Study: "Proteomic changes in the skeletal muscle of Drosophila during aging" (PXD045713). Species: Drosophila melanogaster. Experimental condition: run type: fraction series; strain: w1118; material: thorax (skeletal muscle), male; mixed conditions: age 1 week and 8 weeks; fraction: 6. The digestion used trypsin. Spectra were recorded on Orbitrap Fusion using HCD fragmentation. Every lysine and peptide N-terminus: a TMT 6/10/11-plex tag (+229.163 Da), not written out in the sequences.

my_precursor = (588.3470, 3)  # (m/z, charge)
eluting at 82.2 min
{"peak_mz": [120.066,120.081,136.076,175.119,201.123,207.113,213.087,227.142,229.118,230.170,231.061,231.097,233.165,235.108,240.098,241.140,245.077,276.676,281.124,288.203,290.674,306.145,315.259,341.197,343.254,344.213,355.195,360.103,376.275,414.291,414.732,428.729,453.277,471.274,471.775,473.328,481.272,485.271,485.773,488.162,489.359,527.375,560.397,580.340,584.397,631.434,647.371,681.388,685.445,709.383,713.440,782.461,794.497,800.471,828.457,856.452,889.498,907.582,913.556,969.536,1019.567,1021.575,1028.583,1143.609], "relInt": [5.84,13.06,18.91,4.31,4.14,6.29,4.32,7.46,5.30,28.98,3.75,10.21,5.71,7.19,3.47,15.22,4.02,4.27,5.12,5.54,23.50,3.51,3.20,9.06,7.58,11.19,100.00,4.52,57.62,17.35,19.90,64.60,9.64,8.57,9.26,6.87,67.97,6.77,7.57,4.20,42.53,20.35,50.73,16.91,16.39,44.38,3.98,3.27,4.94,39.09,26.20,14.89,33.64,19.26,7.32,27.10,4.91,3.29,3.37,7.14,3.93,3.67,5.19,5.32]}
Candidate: NHVEFIYAALK
Conf.: firm
Other possibilities: nothing close
Precursor error: +0.5 ppm | Bonds covered: 10 of 10 | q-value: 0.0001 | Protein's organism: Drosophila melanogaster | Measured neutral mass: 1762.019 Da | Residues whose order the peaks leave open: none
Peak labels: 376.275 = y1, 489.359 = y2, 560.397 = y3, 631.434 = y4, 794.497 = y5, 907.582 = y6, 344.213 = b1, 481.272 = b2, 241.140 = b2²⁺, 580.340 = b3, 290.674 = b3²⁺, 709.383 = b4, 355.195 = b4²⁺, 856.452 = b5, 428.729 = b5²⁺, 969.536 = b6, 485.271 = b6²⁺, 453.277 = a2, 681.388 = a4, 828.457 = a5, 201.123 = int VE-CO, 207.113 = int YA-CO, 229.118 = int VE, 235.108 = int YA, 306.145 = int YAA, 120.081 = immonium F, 136.076 = immonium Y, 230.170 = cleaved tag, 485.773 = b6²⁺ 13C